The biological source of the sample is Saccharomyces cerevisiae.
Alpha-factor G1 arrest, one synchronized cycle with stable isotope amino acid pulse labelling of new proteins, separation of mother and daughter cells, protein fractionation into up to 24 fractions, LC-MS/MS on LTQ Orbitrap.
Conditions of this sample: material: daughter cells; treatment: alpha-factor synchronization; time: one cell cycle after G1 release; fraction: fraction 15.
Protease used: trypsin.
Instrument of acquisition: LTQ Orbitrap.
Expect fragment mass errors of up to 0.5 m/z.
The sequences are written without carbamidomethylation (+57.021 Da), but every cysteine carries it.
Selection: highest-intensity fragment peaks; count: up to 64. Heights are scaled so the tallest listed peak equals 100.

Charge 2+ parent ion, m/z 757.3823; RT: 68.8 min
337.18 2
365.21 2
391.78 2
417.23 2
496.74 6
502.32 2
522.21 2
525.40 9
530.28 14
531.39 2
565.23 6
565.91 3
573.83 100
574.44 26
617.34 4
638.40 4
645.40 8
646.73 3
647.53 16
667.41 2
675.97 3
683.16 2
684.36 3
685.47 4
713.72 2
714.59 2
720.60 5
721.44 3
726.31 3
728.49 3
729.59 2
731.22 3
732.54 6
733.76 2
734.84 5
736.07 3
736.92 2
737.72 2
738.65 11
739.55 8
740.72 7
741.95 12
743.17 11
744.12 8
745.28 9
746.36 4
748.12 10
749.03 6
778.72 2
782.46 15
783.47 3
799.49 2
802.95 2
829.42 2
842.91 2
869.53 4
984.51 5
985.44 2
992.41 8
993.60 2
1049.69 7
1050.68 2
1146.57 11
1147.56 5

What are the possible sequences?
YGFPGPIHDLQNR
Posterior probability: 0.99

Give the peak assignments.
[(417.23, "y3"), (530.28, "y4"), (645.40, "y5"), (782.46, "y6"), (992.41, "y8"), (1049.69, "y9"), (525.40, "y9 2+"), (1146.57, "y10"), (573.83, "y10 2+"), (647.53, "y11 2+"), (675.97, "y12 2+"), (732.54, "b7"), (869.53, "b8"), (984.51, "b9"), (531.39, "y4 isotope"), (783.47, "y6 isotope"), (985.44, "b9 isotope"), (993.60, "y8 isotope"), (1050.68, "y9 isotope"), (1147.56, "y10 isotope")]

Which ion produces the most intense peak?
The peak at m/z 573.83 is the ion y10 2+, which here means the last 10 residues (PGPIHDLQNR), charge 2+.

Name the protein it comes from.
Mitochondrial nuclease (NUC1, P08466), residues 62 to 74.

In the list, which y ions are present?
y3, y4, y5, y6, y8, y9, y10, y11 and y12.